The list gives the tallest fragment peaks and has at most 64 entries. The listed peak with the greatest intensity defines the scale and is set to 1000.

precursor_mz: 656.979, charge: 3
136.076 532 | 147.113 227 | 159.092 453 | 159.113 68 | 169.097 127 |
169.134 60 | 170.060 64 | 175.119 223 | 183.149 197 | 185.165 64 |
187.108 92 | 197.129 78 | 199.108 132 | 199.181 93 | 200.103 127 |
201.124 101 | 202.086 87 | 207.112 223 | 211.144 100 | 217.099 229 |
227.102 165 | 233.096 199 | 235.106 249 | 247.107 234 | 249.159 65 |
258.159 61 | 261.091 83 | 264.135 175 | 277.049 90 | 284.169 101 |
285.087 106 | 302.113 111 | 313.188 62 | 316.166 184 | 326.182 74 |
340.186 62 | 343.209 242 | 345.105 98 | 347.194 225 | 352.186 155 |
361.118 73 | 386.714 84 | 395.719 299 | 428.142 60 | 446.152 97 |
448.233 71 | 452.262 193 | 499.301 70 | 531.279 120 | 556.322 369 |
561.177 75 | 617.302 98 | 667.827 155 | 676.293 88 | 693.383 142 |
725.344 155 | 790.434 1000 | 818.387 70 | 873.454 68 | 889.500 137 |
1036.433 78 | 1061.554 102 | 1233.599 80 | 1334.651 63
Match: FSVWDTGDGDVPHGGVPAR (99%)
PTMs: none; Matched intensity: 58%; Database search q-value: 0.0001; Organism: Caenorhabditis elegans; Neutral mass: 1967.915 Da
Explained peaks: 790.434 is y8, 159.092 is immonium W, 556.322 is y6, 395.719 is y8^2, 235.106 is b2, 343.209 is y3, 217.099 is b2-H2O, 347.194 is y7^2, 207.112 is a2, 175.119 is y1, 316.166 is b3-H2O, 725.344 is y15^2, 667.827 is y14^2, 693.383 is y7, 889.500 is y9, 169.097 is internal PA, 531.279 is y11^2, 302.113 is internal WD, 1061.554 is y11, 617.302 is y13^2, 345.105 is internal GDGD, 187.108 is internal SV, 1233.599 is y13, 197.129 is internal VP, 326.182 is y3-NH3, 448.233 is internal PHGGV, 499.301 is y5, 818.387 is y16^2, 159.113 is internal SV-CO, 1334.651 is y14, 169.134 is internal VP-CO

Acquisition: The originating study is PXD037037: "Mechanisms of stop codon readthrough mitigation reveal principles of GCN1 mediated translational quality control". Species listed for the study: Caenorhabditis elegans and Homo sapiens. Worm lysates were used for GFP-Trap or UV-crosslinked biotinylated-probe mRNA pull-down. Bound proteins were digested on-bead with the iST kit (trypsin) and measured label-free on a Q Exactive HF. Proteolysis: trypsin. The spectra come from Q Exactive HF, and fragmentation was by HCD.